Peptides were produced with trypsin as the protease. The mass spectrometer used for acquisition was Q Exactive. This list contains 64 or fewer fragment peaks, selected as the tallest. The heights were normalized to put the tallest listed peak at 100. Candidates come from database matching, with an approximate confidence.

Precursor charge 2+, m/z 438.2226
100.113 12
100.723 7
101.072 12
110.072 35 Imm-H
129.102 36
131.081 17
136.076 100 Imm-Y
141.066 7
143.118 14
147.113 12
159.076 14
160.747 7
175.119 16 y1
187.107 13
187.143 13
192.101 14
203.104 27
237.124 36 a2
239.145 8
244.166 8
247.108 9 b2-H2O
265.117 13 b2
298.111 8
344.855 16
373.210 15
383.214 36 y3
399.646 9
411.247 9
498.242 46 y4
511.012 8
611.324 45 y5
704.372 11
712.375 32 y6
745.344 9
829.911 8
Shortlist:
#1 YTIN[Deamidated]HAR - high
Elemental formula: C38H58N12O12
Precursor mass error: +1.1 ppm
Intensity explained: 54%
Bond coverage: 5 of 6
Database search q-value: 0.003
Stretches of unproven order: H5-A6